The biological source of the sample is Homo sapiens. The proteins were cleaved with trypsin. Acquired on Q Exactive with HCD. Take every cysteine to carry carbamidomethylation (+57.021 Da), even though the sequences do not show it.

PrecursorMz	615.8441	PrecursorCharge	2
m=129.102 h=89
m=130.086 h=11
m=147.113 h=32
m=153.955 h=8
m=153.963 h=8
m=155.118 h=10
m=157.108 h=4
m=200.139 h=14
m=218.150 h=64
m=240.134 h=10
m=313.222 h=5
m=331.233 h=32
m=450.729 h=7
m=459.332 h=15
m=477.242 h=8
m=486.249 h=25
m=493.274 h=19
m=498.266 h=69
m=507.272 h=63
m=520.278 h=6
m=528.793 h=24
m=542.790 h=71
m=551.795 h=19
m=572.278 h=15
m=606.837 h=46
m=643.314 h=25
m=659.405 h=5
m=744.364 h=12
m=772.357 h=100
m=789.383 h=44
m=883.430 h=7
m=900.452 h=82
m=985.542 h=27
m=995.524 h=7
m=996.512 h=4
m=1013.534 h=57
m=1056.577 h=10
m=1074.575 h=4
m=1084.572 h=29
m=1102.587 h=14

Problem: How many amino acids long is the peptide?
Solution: 11 amino acid residues.

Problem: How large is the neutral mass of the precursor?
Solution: 1229.674 Da, obtained as 2 × (m/z − 1.00728).

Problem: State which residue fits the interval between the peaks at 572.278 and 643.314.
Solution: The gap comes to 71.036. The residue that fits is alanine (A), residue mass 71.037.

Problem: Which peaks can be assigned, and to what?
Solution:
mz,ion
772.357,b7
129.102,y1-H2O
900.452,b8
542.790,b10 2+
498.266,b9-H2O 2+
218.150,y2
507.272,b9 2+
1013.534,b9
606.837,p-H2O 2+
147.113,y1
331.233,y3
1084.572,b10
985.542,a9
643.314,b6
572.278,b5
459.332,y4
200.139,y2-H2O
744.364,a7
130.086,y1-NH3
1056.577,a10
450.729,b8 2+
883.430,b8-NH3
995.524,b9-H2O
313.222,y3-H2O
659.405,y6
996.512,b9-NH3
1074.575,y10

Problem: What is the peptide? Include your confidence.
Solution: {"RAQSEAEKLAK": "99%"}

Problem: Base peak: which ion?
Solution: Peak m/z 772.357 -> b7: the first 7 residues (RAQSEAE), charge 1+.